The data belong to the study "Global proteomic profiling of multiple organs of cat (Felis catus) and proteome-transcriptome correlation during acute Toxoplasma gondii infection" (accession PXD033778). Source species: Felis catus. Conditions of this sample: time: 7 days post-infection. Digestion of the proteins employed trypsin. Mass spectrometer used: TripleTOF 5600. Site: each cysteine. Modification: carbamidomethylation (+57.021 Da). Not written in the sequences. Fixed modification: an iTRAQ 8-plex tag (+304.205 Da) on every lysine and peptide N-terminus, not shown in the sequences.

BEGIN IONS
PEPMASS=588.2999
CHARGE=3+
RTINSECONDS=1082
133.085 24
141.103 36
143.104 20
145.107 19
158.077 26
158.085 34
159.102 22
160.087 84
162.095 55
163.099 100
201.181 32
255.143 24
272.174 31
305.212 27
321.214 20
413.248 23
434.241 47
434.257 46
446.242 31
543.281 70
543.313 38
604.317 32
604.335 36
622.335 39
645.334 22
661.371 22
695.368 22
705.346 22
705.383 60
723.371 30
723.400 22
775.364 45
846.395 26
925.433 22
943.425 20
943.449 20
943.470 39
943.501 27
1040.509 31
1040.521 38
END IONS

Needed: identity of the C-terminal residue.
Arginine [R].

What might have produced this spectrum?
ETSTPPAMTPSSPR
ID confidence: 99%

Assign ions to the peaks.
y2-NH3 255.143
y2 272.174
cleaved tag 305.212
b1 434.257
y4 446.242
y5 543.281
b3-H2O 604.317
b3 622.335
b4-H2O 705.383
b4 723.371
y7 775.364
y9 943.470
y10 1040.521

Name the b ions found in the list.
b1, b3 and b4.